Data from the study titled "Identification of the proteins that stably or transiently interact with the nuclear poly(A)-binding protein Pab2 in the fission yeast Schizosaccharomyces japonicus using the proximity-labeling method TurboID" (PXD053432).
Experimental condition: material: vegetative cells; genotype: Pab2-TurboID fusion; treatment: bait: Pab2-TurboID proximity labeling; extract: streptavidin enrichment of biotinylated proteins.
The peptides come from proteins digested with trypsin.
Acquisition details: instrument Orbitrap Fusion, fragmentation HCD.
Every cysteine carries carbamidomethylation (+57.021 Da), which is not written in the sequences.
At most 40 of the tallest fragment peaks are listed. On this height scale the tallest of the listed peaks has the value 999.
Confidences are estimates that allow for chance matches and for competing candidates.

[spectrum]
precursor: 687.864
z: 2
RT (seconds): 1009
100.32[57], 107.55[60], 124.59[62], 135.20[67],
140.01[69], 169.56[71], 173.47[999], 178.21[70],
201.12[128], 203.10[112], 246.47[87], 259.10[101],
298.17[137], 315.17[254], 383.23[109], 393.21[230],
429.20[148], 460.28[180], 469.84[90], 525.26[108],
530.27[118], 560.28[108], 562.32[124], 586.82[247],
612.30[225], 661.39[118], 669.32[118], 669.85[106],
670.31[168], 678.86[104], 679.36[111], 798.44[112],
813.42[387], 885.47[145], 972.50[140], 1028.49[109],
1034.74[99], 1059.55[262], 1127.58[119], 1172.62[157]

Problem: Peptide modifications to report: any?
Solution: None.

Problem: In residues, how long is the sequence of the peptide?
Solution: The peptide has 13 residues.

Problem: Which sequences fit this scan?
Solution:
- TTLSSSHVSQVTK 99%

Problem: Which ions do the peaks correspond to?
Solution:
* 201.12 = internal LS
* 203.10 = b2
* 298.17 = b3-H2O
* 315.17 = internal VSQ
* 530.27 = y10++
* 562.32 = y5
* 586.82 = y11++
* 661.39 = y6
* 678.86 = precursor-H2O++
* 679.36 = precursor-NH3++
* 798.44 = y7
* 813.42 = b8
* 885.47 = y8
* 972.50 = y9
* 1028.49 = b10
* 1059.55 = y10
* 1127.58 = b11
* 1172.62 = y11

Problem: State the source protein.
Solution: MSP domain-containing protein (scs2, B6K3I5), residues 226 to 238.

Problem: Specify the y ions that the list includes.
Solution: y5, y6, y7, y8, y9, y10 and y11.

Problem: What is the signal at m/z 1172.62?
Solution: The peak at m/z 1172.62 is assigned to y11, which represents the last 11 residues (LSSSHVSQVTK), charge 1+.